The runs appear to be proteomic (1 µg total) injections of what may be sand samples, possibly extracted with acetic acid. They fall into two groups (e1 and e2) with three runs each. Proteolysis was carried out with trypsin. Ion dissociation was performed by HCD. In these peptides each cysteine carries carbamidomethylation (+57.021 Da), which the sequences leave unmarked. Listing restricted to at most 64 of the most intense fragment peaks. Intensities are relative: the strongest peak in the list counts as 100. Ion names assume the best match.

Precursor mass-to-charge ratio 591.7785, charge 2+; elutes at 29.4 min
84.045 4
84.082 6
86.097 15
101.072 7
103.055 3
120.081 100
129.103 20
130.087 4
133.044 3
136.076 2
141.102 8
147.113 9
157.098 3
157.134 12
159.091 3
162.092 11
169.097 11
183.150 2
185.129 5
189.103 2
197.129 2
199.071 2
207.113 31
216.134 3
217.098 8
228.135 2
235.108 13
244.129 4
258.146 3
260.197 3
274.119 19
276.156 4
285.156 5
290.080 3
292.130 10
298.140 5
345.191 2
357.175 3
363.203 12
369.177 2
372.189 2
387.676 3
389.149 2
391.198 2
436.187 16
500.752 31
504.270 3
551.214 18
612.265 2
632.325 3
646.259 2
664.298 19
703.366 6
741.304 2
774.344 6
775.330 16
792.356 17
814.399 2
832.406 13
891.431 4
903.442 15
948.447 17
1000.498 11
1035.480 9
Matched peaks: y1 (147.113), y2 (276.156), y3 (436.187), y4 (551.214), y5 (664.298), y6 (792.356), y7 (891.431), y8 (948.447), y9 (1035.480), b2 (235.108), b3 (292.130), b4 (391.198), y1-H2O (129.103), y1-NH3 (130.087), y2-H2O (258.146), y6-H2O (774.344), y6-NH3 (775.330), y6-H2O++ (387.676), b2-H2O (217.098), b3-H2O (274.119), a2 (207.113), a4 (363.203), int GV (157.098), int VQ (228.135), int SGV (244.129), int GVQ (285.156), int CE (290.080), int QLD (357.175), int SGVQ (372.189), int LDC (389.149), E-H2O immonium (84.045), K-NH3 immonium (84.082), L/I immonium (86.097), Q immonium (101.072), F immonium (120.081), C(cam) immonium (133.044)
Call: FSGVQLDCEK
Confidence in the match: almost certain
Elemental formula: C50H79N13O18S
Residues whose order the peaks leave open: none